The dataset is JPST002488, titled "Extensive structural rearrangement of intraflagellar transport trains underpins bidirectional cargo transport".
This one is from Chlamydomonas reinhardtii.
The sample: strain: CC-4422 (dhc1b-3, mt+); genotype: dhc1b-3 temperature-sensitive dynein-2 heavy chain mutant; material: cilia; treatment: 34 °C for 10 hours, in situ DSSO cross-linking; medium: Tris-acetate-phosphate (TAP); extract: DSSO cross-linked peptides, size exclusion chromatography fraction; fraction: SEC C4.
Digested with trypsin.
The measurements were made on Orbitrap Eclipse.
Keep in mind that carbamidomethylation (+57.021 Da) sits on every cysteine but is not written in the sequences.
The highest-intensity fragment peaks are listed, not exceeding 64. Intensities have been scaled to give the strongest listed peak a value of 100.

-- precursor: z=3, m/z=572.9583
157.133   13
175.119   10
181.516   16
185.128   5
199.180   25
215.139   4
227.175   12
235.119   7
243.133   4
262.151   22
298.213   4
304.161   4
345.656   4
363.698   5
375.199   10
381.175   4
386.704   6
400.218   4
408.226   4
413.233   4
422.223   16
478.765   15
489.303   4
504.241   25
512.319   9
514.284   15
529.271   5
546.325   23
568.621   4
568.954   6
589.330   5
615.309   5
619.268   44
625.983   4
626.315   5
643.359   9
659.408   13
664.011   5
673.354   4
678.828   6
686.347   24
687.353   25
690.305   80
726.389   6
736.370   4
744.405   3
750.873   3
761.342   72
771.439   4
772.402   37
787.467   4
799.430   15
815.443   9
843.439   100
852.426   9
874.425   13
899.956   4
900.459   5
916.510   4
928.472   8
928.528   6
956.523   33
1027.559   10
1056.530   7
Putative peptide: IRLEMEALAADEAER
Posterior probability: 99%
Modifications: none
Molecular formula: C71H121N21O26S
Mass error: +1.1 ppm
Matched intensity: 64%
Bonds covered: 11 of 14
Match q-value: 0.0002
Protein: Dynein regulatory complex subunit 2 (DRC2, A8JB22)
Location: 25-39
Annotation: 157.133 -> int. AL-CO, 175.119 -> y1, 185.128 -> int. AL, 215.139 -> int. LE-CO, 243.133 -> int. LE, 304.161 -> y2, 345.656 -> y6^2, 375.199 -> y3, 381.175 -> y7^2, 386.704 -> b6^2, 422.223 -> b7^2, 478.765 -> b8^2, 504.241 -> y4, 512.319 -> b4, 514.284 -> b9^2, 619.268 -> y5, 643.359 -> b5, 690.305 -> y6, 744.405 -> a6, 761.342 -> y7, 772.402 -> b6, 815.443 -> a7, 843.439 -> b7, 874.425 -> y8, 928.528 -> a8, 956.523 -> b8, 1027.559 -> b9
Looks chimeric with: ERSELALEQLGTQLK/3 at m/z 572.32, with 489.303 -> y4, 546.325 -> y5, 615.309 -> b5, 659.408 -> y6, 686.347 -> b6, 787.467 -> y7, 799.430 -> b7, 916.510 -> y8, 928.472 -> b8, 1056.530 -> b9